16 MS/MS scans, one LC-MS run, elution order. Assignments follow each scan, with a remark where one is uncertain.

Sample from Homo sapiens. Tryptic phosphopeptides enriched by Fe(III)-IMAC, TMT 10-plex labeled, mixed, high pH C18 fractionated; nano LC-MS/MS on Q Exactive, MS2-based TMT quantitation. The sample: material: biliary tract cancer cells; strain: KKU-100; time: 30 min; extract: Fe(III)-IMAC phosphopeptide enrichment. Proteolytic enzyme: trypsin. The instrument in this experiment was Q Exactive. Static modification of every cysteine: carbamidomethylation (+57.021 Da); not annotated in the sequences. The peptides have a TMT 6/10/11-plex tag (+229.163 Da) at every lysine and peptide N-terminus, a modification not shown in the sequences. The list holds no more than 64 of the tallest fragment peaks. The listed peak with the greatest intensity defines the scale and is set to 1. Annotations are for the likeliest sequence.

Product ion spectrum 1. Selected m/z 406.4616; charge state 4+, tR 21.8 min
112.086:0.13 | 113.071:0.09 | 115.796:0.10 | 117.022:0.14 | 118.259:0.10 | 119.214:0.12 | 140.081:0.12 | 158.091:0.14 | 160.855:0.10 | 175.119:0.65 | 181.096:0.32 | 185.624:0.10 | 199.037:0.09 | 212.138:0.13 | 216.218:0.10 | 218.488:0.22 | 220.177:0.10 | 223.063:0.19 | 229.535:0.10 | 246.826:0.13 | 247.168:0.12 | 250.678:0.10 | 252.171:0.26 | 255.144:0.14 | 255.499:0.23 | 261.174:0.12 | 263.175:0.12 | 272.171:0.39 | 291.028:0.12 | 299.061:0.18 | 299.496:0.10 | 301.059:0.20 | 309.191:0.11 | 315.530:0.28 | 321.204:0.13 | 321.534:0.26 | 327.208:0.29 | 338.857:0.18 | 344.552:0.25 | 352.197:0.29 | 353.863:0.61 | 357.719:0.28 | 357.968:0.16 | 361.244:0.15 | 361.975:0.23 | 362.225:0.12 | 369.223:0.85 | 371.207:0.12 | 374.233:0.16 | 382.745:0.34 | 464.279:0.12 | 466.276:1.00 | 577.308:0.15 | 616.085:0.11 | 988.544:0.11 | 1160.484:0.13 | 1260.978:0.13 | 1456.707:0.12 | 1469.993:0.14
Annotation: none made
First choice: no confident match

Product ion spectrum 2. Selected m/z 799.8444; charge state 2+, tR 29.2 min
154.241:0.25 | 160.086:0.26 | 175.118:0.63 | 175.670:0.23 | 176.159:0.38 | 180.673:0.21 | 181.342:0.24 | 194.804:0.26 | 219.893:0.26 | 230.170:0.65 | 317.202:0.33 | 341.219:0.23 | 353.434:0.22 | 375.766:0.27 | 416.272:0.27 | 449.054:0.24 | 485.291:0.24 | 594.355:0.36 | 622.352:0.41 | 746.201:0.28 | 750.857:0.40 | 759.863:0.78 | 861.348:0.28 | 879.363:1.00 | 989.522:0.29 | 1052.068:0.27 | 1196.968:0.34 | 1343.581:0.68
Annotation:
175.118  y(1) +R
879.363  y(8)
317.202  b(1) +S
416.272  b(2) +V
861.348  y(8)-H2O
485.291  b(3)-H3PO4
622.352  b(4)-H3PO4
750.857  parent-H3PO4(2+)
230.170  intact tag
First choice: SVS(ph)HPGSCSSER
Chance of being right: 90%
Alternatives: n/a

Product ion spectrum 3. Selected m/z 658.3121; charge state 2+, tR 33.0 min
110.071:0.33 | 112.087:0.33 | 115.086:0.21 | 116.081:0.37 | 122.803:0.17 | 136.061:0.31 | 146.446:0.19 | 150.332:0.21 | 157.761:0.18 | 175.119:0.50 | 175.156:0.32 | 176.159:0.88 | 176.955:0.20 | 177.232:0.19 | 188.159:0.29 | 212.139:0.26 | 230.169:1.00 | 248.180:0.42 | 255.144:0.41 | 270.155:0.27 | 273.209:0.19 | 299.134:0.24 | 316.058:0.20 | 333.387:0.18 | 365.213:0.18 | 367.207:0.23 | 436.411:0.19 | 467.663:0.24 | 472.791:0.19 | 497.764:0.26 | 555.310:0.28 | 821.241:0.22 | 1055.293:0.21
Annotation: none made
First choice: unidentified

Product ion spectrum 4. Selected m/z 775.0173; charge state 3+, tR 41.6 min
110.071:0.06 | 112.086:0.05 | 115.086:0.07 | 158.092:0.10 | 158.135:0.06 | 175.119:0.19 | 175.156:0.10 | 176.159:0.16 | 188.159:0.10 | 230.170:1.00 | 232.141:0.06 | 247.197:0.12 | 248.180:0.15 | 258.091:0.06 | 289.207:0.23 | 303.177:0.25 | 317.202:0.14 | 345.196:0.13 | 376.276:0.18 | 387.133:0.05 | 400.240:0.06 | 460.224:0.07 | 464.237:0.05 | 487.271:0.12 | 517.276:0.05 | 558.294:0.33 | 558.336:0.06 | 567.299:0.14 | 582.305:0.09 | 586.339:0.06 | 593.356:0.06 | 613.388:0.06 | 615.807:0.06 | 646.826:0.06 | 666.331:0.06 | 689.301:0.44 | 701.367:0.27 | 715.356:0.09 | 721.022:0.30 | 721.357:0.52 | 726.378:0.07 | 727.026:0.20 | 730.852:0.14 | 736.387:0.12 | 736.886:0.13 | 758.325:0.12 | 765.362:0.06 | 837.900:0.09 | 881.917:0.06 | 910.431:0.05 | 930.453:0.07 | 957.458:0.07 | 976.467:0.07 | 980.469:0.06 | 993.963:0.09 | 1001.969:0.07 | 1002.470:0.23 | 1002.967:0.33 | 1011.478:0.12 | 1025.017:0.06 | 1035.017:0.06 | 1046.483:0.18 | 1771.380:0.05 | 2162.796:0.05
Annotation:
175.119  y(1) +R
232.141  y(2) +G
303.177  y(3) +A
689.301  y(6) +PCE
317.202  b(1) +S
464.237  b(2) +M(ox)
765.362  b(5) +SVD
158.092  y(1)-NH3
758.325  y(7)-H3PO4
558.294  y(8)-H3PO4(2+)
615.807  y(9)-H3PO4(2+)
666.331  y(10)-H3PO4(2+)
730.852  y(11)-H3PO4(2+)
837.900  y(13)-H3PO4(2+)
400.240  b(2)-CH4SO
487.271  b(3)-CH4SO
586.339  b(4)-CH4SO
701.367  b(5)-CH4SO
1046.483  b(8)-CH4SO
289.207  a(1)
387.133  int PCE
112.086  imm. R-NH3
230.170  intact tag
First choice: SM(ox)SVDETDKS(ph)PCEAGR
Chance of being right: 98%
Alternatives: n/a

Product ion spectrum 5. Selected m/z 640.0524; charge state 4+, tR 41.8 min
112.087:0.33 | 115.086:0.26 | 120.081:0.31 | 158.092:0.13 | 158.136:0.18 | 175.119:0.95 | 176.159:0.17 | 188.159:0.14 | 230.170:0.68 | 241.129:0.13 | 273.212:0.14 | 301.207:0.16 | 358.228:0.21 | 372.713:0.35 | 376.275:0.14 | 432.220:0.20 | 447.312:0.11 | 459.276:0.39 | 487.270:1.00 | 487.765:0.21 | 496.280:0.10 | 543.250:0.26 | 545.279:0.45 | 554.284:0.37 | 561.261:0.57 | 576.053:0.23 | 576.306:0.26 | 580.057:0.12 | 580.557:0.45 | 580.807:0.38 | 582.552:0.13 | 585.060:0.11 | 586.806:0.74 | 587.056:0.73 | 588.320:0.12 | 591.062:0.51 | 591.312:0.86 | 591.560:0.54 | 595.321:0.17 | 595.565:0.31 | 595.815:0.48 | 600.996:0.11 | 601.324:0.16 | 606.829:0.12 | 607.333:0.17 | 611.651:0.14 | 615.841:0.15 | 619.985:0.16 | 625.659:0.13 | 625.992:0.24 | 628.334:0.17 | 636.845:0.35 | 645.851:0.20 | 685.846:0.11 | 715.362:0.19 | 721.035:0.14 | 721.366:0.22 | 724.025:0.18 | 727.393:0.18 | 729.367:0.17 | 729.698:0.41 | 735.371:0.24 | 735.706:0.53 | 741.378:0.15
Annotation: none made
First choice: no confident match

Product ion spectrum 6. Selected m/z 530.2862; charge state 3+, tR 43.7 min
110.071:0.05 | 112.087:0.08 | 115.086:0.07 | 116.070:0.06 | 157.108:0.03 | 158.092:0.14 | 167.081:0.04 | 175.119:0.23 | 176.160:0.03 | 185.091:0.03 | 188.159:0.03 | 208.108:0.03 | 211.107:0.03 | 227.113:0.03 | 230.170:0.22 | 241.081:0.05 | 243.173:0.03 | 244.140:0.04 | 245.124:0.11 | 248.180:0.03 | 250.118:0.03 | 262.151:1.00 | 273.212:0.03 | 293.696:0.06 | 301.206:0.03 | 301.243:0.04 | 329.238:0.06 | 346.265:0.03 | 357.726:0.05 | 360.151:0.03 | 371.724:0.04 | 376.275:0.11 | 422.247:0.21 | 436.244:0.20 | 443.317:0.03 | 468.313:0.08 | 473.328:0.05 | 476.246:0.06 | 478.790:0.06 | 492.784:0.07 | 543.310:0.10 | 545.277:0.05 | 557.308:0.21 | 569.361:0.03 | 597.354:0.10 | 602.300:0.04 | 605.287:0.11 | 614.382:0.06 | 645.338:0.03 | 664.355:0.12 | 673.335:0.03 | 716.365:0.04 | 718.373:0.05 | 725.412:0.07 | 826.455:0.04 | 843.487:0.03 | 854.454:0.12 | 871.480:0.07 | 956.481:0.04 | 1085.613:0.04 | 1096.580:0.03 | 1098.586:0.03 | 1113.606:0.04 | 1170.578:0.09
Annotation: none made
First choice: none found

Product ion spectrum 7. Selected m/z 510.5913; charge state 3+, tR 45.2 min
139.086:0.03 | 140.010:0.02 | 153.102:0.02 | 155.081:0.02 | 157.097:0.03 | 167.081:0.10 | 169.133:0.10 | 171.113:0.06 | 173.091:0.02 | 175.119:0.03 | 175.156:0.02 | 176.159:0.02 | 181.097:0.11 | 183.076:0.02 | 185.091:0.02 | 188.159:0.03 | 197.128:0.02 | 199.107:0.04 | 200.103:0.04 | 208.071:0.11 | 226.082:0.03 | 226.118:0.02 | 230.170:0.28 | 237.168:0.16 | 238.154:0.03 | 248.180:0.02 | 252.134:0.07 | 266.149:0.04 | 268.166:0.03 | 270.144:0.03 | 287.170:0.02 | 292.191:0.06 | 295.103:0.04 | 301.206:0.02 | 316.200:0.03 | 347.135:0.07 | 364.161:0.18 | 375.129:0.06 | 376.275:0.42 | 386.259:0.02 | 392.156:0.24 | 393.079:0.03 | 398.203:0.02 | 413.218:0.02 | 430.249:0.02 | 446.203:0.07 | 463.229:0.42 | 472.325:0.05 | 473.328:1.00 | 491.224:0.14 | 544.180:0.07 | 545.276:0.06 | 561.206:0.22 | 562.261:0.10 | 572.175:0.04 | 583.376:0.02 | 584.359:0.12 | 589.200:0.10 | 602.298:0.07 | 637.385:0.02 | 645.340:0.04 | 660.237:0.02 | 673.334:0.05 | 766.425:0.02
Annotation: none made
First choice: none found

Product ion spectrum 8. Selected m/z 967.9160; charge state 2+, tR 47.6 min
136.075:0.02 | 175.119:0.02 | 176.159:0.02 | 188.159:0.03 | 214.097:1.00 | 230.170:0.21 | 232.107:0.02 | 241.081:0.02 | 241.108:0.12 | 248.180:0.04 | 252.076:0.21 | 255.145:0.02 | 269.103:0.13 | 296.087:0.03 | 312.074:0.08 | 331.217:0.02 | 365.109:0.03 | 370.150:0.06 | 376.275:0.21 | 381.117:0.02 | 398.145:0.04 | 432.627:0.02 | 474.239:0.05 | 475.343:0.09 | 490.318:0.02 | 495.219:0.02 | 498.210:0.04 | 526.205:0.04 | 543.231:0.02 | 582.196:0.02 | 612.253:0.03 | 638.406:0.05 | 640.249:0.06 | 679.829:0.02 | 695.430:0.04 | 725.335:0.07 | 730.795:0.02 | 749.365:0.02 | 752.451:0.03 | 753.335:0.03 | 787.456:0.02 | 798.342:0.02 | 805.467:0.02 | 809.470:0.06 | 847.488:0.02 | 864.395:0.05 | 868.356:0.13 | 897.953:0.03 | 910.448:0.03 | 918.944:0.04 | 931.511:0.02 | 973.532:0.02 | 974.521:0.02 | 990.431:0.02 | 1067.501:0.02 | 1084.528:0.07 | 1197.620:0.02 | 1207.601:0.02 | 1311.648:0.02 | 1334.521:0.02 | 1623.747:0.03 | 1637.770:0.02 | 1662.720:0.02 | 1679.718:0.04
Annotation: none made
First choice: unidentified

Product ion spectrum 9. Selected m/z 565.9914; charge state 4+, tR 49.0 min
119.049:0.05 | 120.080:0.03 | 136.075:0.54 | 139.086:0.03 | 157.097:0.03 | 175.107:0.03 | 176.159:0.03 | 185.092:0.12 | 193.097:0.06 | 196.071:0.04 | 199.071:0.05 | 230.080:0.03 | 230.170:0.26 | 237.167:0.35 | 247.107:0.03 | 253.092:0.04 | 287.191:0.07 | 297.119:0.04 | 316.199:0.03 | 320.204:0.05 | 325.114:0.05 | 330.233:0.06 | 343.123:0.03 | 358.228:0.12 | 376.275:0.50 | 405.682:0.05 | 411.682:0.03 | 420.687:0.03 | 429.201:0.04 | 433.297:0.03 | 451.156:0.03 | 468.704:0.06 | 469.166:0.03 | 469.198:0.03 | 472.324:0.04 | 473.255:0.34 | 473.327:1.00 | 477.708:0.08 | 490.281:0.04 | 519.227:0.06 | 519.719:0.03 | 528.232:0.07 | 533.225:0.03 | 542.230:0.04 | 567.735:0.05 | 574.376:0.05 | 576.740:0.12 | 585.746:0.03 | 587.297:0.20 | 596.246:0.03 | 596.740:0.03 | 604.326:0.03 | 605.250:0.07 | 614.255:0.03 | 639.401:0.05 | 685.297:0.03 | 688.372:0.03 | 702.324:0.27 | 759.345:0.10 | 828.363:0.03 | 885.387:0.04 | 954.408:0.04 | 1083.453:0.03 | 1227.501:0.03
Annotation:
376.275  y(1) +K
473.327  y(2) +P
237.167  y(2)(2+)
574.376  y(3) +T
287.191  b(1) +G
358.228  b(2) +A
473.255  b(3) +D
587.297  b(4) +N
702.324  b(5) +D
759.345  b(6) +G
685.297  b(5)-NH3
828.363  b(7)-H3PO4
885.387  b(8)-H3PO4
330.233  a(2)
136.075  imm. Y
230.170  intact tag
First choice: GADNDGS(ph)GS(ph)ESGYTTPK
Chance of being right: 15%
Alternatives: GADNDGS(ph)GSES(ph)GYTTPK, 15%; GADNDGS(ph)GSESGY(ph)TTPK, 10%; GADNDGS(ph)GSESGYT(ph)TPK, 10%

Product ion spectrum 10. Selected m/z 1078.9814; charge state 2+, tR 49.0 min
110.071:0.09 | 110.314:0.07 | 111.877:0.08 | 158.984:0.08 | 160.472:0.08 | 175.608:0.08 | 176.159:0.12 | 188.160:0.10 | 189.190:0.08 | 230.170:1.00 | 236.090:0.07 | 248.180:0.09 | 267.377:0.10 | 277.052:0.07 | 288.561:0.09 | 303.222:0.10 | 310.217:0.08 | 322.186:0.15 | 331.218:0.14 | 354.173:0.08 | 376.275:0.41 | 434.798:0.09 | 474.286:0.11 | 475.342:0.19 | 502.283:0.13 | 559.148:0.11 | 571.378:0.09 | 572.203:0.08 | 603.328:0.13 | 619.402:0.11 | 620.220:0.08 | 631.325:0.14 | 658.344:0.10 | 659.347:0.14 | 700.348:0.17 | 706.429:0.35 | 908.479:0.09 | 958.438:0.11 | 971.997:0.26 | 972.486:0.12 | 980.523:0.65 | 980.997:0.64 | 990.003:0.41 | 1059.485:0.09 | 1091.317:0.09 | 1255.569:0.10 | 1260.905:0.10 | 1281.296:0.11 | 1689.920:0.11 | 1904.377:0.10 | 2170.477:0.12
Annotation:
376.275  y(1) +K
475.342  y(2) +V
619.402  y(4) +GS
706.429  y(5) +S
908.479  y(7) +SD
331.218  b(1) +T
502.283  b(3) +GN
631.325  b(4) +E
700.348  b(5)-H3PO4
303.222  a(1)
474.286  a(3)
603.328  a(4)
230.170  intact tag
First choice: TGNES(ph)GS(ph)NLSDSGSVK
Chance of being right: 45%
Alternatives: TGNES(ph)GSNLS(ph)DSGSVK, 40%; TGNESGS(ph)NLS(ph)DSGSVK, 15%

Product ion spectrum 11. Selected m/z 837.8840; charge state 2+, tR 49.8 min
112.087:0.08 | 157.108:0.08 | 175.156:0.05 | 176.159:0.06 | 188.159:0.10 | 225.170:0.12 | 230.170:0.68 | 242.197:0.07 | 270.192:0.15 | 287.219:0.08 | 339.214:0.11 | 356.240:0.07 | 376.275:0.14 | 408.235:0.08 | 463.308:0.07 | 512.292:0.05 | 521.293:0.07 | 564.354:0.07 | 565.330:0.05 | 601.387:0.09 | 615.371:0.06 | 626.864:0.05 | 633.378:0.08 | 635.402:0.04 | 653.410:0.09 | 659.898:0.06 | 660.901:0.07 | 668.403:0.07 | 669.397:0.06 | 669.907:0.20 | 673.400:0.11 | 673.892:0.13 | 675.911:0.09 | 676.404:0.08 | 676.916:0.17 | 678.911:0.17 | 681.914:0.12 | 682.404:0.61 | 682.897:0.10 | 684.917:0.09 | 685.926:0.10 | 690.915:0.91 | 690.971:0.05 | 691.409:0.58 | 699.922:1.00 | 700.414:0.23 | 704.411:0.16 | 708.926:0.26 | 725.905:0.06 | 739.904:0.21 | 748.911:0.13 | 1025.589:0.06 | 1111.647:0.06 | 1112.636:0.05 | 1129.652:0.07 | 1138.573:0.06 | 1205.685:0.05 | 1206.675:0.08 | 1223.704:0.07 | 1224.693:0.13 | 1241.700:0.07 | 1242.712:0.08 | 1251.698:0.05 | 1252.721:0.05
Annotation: none made
First choice: unassigned

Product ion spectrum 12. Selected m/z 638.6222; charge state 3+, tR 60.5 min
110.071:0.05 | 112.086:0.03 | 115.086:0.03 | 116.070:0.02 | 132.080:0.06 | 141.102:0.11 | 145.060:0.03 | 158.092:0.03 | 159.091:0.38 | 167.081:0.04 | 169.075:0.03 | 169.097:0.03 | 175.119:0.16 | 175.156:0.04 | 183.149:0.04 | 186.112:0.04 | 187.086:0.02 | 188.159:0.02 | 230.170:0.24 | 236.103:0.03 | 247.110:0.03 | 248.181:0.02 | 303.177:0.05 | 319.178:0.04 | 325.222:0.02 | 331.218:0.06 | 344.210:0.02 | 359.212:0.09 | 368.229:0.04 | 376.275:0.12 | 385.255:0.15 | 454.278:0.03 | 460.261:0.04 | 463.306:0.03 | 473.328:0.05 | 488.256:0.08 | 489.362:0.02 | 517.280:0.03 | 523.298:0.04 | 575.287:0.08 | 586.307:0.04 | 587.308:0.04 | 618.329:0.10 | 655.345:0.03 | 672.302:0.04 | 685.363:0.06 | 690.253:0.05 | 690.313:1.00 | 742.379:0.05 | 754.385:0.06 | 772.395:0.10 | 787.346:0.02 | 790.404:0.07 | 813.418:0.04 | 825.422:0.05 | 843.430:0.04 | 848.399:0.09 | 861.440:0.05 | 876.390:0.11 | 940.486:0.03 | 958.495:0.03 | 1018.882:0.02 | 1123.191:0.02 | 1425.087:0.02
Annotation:
175.119  y(1) +R
385.255  y(3) +PL
359.212  b(1) +E
488.256  b(2) +E
575.287  b(3) +S
690.313  b(4) +D
876.390  b(5) +W
158.092  y(1)-NH3
368.229  y(3)-NH3
454.278  y(4)-H3PO4
685.363  y(7)-H3PO4
772.395  y(8)-H3PO4
843.430  y(9)-H3PO4
940.486  y(10)-H3PO4
672.302  b(4)-H2O
331.218  a(1)
460.261  a(2)
848.399  a(5)
141.102  int PA-CO
145.060  int SG
169.097  int PA
112.086  imm. R-NH3
159.091  imm. W
230.170  intact tag
First choice: EESDWPASGSSS(ph)PLR
Chance of being right: 80%
Alternatives: EESDWPASGS(ph)SSPLR, 10%; EESDWPASGSS(ph)SPLR, 10%

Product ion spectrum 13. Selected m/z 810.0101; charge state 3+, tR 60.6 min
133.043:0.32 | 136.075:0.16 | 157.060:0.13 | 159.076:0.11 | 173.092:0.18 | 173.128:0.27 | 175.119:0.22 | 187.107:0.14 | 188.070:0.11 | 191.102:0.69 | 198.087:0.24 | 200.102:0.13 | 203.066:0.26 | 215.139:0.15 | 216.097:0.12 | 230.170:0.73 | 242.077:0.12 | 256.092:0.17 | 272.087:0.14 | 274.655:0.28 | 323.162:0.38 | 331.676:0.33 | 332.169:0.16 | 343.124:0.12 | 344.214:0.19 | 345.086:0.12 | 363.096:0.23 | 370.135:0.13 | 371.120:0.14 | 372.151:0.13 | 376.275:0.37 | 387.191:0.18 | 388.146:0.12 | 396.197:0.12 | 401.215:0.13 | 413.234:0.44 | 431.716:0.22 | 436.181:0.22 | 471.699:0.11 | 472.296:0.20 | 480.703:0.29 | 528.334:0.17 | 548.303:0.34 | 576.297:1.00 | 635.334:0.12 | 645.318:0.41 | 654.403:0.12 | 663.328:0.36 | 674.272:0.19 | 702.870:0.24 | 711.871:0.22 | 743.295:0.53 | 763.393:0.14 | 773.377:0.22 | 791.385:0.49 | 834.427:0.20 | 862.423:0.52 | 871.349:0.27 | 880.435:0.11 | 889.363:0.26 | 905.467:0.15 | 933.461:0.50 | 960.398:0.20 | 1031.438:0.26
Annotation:
191.102  y(2) +TA
344.214  b(2) +GG
674.272  b(4) +S(ph)Y
889.363  b(6) +SQ
960.398  b(7) +A
1031.438  b(8) +A
173.092  y(2)-H2O
413.234  b(3)-H3PO4
576.297  b(4)-H3PO4
663.328  b(5)-H3PO4
743.295  b(5)-H2O
791.385  b(6)-H3PO4
871.349  b(6)-H2O
862.423  b(7)-H3PO4
933.461  b(8)-H3PO4
345.086  int CSD-H2O
363.096  int CSD
388.146  int QGSD
133.043  imm. C(cam)
136.075  imm. Y
230.170  intact tag
First choice: GGS(ph)YSQAACSDSAQGSDVSLTA
Chance of being right: 90%
Alternatives: n/a

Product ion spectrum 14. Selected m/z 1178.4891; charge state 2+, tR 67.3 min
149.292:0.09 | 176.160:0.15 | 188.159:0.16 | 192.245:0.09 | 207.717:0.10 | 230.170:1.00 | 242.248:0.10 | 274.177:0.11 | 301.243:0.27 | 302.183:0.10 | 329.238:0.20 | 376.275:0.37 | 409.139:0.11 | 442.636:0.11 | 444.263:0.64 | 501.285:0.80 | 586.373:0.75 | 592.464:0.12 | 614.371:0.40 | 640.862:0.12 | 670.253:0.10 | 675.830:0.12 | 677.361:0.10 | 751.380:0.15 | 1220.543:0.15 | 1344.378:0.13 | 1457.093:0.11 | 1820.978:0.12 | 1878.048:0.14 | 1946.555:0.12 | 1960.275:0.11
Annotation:
376.275  y(1) +K
751.380  y(4) +MED
329.238  b(1) +V
444.263  b(2) +D
501.285  b(3) +G
614.371  b(4) +I
301.243  a(1)
586.373  a(4)
230.170  intact tag
First choice: VDGIPNDS(ph)SDS(ph)EMEDK
Chance of being right: 35%
Alternatives: VDGIPNDS(ph)S(ph)DSEMEDK, 30%; VDGIPNDSS(ph)DS(ph)EMEDK, 20%

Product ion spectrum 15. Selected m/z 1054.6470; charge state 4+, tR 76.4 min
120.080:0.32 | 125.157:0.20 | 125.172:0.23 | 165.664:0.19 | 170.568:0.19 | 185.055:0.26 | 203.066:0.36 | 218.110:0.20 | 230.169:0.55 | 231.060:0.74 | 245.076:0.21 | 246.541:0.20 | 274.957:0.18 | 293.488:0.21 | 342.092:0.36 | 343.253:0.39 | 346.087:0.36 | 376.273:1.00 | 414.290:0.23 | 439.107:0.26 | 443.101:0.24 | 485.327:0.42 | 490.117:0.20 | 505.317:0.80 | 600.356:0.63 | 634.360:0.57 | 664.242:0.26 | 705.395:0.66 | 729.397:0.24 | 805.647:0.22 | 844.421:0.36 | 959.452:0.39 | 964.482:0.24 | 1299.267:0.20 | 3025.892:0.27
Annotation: none made
First choice: unknown

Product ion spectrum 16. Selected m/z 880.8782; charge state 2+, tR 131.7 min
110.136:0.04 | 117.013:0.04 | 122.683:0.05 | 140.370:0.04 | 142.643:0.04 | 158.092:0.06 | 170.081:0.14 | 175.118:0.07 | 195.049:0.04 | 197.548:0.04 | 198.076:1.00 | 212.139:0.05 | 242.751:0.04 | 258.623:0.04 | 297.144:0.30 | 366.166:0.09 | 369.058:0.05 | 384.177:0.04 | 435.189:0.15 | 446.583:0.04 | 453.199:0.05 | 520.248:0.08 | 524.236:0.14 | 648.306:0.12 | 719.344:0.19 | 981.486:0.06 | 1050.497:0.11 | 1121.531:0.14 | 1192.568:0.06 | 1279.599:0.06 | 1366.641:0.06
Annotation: none made
First choice: unassigned